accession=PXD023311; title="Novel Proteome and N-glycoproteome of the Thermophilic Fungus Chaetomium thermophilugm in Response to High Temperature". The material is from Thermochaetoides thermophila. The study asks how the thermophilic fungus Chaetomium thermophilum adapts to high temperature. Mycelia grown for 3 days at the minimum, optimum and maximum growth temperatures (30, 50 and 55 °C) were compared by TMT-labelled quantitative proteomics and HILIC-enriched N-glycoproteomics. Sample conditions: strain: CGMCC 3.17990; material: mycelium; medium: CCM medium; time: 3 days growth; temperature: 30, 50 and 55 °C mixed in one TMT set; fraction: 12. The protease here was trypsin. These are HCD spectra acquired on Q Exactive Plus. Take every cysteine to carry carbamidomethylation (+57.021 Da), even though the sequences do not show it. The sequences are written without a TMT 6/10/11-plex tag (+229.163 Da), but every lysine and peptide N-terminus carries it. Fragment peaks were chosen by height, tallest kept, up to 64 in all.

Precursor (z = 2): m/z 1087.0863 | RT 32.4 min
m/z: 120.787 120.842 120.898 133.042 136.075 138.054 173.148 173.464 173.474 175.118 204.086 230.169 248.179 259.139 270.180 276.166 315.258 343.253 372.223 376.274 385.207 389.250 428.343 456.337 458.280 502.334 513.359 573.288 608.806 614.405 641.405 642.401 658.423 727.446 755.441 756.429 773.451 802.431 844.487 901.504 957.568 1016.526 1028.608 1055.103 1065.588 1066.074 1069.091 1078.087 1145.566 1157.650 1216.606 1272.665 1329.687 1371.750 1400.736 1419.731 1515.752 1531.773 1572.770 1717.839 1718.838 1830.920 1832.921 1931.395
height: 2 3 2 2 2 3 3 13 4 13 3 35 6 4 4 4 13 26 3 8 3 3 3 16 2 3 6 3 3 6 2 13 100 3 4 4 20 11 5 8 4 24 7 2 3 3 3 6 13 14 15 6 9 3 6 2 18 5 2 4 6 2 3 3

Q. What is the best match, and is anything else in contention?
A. LLGECVDEALAN[Deamidated]GVLITR
Confidence in the match: 99%
Alternative assignments: nothing close

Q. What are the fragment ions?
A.
658.423 → y_6
230.169 → tag ion
343.253 → b_1
1016.526 → b_7
773.451 → y_7
1515.752 → b_12
456.337 → b_2
1216.606 → b_9
1157.650 → y_11
315.258 → a_1
642.401 → b_4
1145.566 → b_8
175.118 → y_1
802.431 → b_5
1329.687 → b_10
901.504 → b_6
1028.608 → y_10
1718.838 → y_16 13C
614.405 → a_4
1272.665 → y_12
1078.087 → p-H2O(2+)
513.359 → b_3
1400.736 → b_11
844.487 → y_8
1531.773 → y_14
259.139 → y_2-NH3
957.568 → y_9
270.180 → internal GVL
1717.839 → y_16
276.166 → y_2
756.429 → y_7-NH3
755.441 → y_7-H2O
1371.750 → y_13
385.207 → internal EALA
428.343 → a_2
502.334 → y_4
372.223 → y_3-NH3
389.250 → y_3
1830.920 → y_17
133.042 → imm. C(cam)
1572.770 → b_13

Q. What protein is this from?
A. serine C-palmitoyltransferase (CTHT_0017610, G0S2L1, Chaetomium thermophilum), residues 438 to 455.

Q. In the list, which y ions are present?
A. y1, y2, y3, y4, y6, y7, y8, y9, y10, y11, y12, y13, y14, y16 and y17.

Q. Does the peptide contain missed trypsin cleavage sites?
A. Missed sites: 0.